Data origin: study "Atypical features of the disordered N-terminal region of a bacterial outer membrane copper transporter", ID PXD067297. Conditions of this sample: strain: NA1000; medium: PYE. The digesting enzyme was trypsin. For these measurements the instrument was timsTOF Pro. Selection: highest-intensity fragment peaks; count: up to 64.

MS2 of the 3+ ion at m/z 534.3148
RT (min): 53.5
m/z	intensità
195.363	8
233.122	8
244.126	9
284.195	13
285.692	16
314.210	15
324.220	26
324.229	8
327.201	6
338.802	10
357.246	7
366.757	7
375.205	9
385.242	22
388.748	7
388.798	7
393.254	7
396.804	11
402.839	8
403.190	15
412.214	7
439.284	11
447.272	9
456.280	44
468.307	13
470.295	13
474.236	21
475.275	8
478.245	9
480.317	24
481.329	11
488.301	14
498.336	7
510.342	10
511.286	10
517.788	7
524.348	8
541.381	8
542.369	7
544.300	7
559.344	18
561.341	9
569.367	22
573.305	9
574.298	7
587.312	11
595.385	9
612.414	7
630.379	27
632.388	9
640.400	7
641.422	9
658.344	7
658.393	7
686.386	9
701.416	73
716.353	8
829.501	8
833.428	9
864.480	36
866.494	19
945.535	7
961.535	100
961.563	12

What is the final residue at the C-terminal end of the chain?
Lysine, symbol K.

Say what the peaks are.
y4 = 488.30, y5 = 559.34, y6 = 630.38, y7 = 701.42, y8 = 864.48, y9 = 961.54, b3 = 314.21, b4 = 385.24, b5 = 498.34, b6 = 569.37, b7 = 640.40, y4-H2O = 470.30, b5-H2O = 480.32, a4 = 357.25, internal VLA = 284.20, internal AIAA = 327.20, internal PYAAA = 474.24, internal PYAAAV = 573.31

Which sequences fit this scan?
TVLAIAAPYAAAVLEK
Assignment confidence: high

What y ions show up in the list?
y4, y5, y6, y7, y8 and y9.

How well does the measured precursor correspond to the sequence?
The m/z should be 534.3151 in theory, so the error is -0.6 ppm.

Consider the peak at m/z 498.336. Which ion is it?
Identity of m/z 498.336: b5 - the first 5 residues (TVLAI), charge 1+.